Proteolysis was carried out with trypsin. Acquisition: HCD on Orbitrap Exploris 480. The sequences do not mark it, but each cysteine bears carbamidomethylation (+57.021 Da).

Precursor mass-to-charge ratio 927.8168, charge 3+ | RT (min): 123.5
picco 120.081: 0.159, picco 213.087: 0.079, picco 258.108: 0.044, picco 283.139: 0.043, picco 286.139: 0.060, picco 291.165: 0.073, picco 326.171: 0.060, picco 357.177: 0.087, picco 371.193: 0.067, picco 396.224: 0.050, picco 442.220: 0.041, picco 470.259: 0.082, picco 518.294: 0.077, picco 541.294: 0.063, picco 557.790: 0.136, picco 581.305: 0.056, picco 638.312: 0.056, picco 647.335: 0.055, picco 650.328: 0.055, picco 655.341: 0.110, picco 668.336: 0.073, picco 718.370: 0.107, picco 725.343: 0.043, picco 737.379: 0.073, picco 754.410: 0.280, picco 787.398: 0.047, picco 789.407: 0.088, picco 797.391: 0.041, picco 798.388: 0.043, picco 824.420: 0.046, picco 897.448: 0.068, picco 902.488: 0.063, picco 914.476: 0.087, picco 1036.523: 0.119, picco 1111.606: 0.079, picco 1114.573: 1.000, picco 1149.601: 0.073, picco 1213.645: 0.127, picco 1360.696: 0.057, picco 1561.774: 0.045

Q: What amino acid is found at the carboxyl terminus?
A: K, that is, lysine.

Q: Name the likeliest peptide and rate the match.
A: VDAALANVPANIANSFVPDLAAEGAVSGK
Confidence: almost certain, 99%

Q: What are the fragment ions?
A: 1114.57: y12; 754.41: b8; 120.08: immonium F; 557.79: y12^2; 1213.65: y13; 1036.52: b11; 655.34: b7; 718.37: y8; 789.41: y9; 357.18: b4; 470.26: b5; 213.09: PD internal; 518.29: y6; 737.38: b8-17; 291.17: y3; 371.19: DAAL internal; 541.29: b6; 902.49: y10; 286.14: b3; 326.17: PDL internal; 1360.70: y14; 638.31: b7-17; 581.31: PANIAN internal; 647.34: y7; 396.22: PANI internal; 1561.77: y16; 258.11: DAA internal; 283.14: PAN internal

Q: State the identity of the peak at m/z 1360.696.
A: The identity of the m/z 1360.696 peak is y14: the last 14 residues (FVPDLAAEGAVSGK), charge 1+.